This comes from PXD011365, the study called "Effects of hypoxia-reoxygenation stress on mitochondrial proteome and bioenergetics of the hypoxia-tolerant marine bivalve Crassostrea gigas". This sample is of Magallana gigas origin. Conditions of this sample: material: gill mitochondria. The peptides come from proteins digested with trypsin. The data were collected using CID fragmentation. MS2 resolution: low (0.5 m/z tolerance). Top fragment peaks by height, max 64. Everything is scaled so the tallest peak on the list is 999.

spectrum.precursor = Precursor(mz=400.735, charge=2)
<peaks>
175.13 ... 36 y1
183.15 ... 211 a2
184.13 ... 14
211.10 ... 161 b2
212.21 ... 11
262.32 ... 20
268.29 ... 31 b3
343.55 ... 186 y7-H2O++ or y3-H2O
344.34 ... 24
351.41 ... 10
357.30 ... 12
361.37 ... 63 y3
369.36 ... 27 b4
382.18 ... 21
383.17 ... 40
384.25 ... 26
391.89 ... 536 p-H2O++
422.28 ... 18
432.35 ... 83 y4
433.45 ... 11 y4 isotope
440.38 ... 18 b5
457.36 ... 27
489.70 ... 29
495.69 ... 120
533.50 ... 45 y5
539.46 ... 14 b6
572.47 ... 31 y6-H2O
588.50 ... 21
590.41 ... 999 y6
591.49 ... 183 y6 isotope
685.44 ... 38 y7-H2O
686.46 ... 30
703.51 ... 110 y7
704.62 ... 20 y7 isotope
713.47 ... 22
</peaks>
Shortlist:
1) PLGTAVSR | confident, 99%
Modified residues: none; Molecular formula: C34H61N11O11; Theoretical neutral mass: 799.4552 Da; Share of listed intensity explained: 86%; Protein: Cytochrome b-c1 complex subunit Rieske, mitochondrial (C9WSW8); Residues: 10-17; Taxon: Magallana gigas; Measured neutral mass: 799.455 Da; Termini: one end was not made by the enzyme; Order not fixed by the main ion series: none